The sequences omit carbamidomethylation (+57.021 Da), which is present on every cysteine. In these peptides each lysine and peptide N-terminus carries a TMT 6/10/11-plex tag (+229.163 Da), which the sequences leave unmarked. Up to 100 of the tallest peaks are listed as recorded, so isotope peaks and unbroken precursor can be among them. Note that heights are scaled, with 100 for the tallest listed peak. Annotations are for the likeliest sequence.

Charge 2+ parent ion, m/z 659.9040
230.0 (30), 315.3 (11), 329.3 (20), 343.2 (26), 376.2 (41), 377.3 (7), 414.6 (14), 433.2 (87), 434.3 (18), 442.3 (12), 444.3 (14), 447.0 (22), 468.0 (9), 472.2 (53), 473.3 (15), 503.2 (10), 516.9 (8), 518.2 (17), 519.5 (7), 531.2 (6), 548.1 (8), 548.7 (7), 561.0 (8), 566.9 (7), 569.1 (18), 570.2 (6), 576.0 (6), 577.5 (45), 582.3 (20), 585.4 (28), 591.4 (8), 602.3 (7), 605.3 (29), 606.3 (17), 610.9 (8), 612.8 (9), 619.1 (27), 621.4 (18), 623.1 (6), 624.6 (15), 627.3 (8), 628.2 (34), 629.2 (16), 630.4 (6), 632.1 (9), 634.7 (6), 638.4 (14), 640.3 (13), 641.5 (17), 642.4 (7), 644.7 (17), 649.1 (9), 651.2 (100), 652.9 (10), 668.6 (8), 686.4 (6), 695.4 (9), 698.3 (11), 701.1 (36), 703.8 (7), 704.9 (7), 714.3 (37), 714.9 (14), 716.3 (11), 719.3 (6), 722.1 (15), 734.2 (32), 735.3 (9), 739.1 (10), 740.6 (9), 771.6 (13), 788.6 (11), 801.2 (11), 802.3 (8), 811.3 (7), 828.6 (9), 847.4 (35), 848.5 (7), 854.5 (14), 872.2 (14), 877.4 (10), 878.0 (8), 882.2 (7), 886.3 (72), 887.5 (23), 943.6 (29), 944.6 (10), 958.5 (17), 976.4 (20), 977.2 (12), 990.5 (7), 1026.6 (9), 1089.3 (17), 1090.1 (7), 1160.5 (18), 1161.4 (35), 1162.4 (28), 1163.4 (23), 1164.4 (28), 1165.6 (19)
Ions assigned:
376.2: y(1)
518.2: y(3)
605.3: y(4)
734.2: y(5)
847.4: y(6)
976.4: y(7)
343.2: b(1)
472.2: b(2)
585.4: b(3)
714.3: b(4)
943.6: b(7)
444.3: a(2)
686.4: a(4)
651.2: parent-H2O 2+
377.3: y(1) isotope
473.3: b(2) isotope
735.3: y(5) isotope
848.5: y(6) isotope
944.6: b(7) isotope
Best hit: LELESAAK
Confidence: confident
Formula: C53[13C]8H105N11[15N]2O18
Mass error: +1.9 ppm
Source protein: Golgin subfamily A member 4 (Golga4, Q91VW5)
Neutral mass: 1317.793 Da

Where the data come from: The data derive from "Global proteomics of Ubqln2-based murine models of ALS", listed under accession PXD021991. Organisms in this study: Homo sapiens and Mus musculus. Sample conditions: material: hippocampus; tmt channels: Ubqln2 knockout and wild type littermates mixed; method: TMT10-plex SPS-MS3, Orbitrap Fusion; fraction: 5. The digesting enzyme was trypsin. Fragmentation type: CID. The fragment scans are low resolution (about ±0.5 m/z).